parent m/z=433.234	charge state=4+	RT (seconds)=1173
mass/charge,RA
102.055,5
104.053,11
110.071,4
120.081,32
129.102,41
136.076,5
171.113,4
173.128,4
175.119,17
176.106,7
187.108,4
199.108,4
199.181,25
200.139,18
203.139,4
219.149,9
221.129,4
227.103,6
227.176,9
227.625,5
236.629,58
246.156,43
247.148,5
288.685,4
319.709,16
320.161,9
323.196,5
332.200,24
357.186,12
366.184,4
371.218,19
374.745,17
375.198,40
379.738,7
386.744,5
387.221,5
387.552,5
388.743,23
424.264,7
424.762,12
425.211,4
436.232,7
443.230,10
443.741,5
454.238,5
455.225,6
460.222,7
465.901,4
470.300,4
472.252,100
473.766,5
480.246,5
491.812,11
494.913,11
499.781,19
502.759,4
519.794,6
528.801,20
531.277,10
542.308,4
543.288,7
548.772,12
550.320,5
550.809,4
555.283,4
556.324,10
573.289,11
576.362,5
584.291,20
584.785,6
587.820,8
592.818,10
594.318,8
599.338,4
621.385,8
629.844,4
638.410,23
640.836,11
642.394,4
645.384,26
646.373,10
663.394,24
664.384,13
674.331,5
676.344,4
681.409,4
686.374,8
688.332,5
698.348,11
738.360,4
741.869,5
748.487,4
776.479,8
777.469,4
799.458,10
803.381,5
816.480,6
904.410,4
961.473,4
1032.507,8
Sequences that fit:
#1 LLKDESLKEMAPEAR - confident
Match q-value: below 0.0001; Source protein: Tetratricopeptide TPR_2 repeat protein (Amuc_1240, B2URI0); Taxon: Akkermansia muciniphila; Observed mass: 1728.907 Da; Order not fixed by the main ion series: none
Marked peaks: 102.055 -> Imm-E, 104.053 -> Imm-M, 175.119 -> y1, 199.181 -> a2, 227.176 -> b2, 227.625 -> y4-18^2, 236.629 -> y4^2, 246.156 -> y2, 357.186 -> y3-18, 375.198 -> y3, 454.238 -> y4-18, 455.225 -> y4-17, 460.222 -> internal-KEMA, 470.300 -> b4, 472.252 -> y4, 519.794 -> b9-18^2, 528.801 -> b9^2, 543.288 -> y5, 594.318 -> b10^2, 599.338 -> b5, 629.844 -> b11^2, 674.331 -> y6, 686.374 -> b6, 688.332 -> y12^2, 799.458 -> b7, 803.381 -> y7

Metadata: organism=Akkermansia muciniphila ATCC BAA-835. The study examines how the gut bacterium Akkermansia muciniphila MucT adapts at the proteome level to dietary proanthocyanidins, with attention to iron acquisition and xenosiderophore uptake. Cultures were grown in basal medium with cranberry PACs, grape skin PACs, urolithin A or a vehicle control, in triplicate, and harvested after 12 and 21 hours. Experimental condition: strain: MucT (ATCC BAA-835); material: cells; medium: basal medium; treatment: vehicle control; time: 12 h. The proteins had been digested by trypsin. Acquisition: HCD on Orbitrap Exploris 480.